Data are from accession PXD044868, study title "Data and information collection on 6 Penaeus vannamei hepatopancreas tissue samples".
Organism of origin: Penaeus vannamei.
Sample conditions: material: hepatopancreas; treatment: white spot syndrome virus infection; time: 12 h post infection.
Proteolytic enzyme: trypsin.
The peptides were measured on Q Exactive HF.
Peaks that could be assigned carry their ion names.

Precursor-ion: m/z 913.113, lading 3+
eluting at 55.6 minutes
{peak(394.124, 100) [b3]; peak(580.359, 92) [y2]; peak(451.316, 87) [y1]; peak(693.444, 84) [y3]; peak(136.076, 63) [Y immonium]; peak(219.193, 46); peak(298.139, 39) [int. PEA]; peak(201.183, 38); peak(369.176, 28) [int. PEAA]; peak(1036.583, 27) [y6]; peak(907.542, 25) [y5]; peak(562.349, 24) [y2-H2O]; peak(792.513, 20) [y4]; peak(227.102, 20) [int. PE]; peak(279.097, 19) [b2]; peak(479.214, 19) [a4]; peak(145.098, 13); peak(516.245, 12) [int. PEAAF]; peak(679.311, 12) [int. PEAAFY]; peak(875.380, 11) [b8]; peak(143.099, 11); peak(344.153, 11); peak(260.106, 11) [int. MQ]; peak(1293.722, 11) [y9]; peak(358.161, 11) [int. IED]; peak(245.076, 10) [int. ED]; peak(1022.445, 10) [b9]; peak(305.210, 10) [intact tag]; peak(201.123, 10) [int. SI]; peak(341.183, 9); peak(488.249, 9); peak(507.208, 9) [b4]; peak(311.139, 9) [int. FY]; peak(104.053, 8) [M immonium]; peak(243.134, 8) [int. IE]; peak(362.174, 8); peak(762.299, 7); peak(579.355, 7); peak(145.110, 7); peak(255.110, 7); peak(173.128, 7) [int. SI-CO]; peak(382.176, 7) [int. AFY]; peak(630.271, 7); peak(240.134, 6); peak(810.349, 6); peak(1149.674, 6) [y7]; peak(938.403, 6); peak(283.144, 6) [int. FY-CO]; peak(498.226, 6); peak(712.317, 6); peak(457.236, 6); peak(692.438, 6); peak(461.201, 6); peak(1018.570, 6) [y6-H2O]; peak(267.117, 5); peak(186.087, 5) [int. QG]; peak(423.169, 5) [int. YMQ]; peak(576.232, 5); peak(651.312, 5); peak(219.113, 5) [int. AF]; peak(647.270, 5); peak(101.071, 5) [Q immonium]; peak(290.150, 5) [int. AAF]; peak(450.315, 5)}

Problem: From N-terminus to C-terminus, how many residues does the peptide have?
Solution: A total of 21 residues.

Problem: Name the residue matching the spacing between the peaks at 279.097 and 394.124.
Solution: The spacing comes out at 115.027. That corresponds to aspartate (D), residue mass 115.027.

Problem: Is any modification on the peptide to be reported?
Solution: Yes. Modification(s): an iTRAQ 8-plex tag on K21.

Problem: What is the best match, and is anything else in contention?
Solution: YDDLPEAAFYMQGSIEDVIEK(itraq8)
ID confidence: 99%